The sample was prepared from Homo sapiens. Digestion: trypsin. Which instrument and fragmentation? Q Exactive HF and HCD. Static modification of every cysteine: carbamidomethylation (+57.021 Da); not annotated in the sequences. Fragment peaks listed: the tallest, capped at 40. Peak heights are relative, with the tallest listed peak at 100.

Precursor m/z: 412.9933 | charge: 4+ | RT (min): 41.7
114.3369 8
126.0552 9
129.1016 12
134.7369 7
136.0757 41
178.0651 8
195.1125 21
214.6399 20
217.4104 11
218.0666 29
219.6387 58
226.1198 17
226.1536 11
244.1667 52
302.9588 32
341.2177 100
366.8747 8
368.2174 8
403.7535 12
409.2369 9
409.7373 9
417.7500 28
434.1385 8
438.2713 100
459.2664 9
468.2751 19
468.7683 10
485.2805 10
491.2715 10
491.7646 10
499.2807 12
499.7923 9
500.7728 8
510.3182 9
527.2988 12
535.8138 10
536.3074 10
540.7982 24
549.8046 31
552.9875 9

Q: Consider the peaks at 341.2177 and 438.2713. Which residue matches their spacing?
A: The match is proline (P): gap 97.0536, residue mass 97.0528.

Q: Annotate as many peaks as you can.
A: 341.22: y3; 438.27: y4; 219.64: y4++; 244.17: y2; 136.08: imm Y; 549.80: b10++; 417.75: b8++; 540.80: b10-H2O++; 195.11: internal-PP; 226.12: internal-PQ; 129.10: y1-H2O; 499.28: b9++; 226.15: y2-H2O; 409.74: b8-NH3++ isotope; 510.32: b5; 409.24: b8-NH3++; 366.87: b10+++; 368.22: b7++

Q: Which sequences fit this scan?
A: {"GRPKAPQVYTIPPPK": "very strong"}

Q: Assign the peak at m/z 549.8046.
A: m/z 549.8046 is labelled b10++, which refers to the first 10 residues (GRPKAPQVYT), charge 2+.

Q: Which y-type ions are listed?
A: y2, y3 and y4.

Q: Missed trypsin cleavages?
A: Missed sites: 1, after K4.

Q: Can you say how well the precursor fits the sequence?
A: The deviation from the calculated m/z of 412.9938 is -1.2 ppm.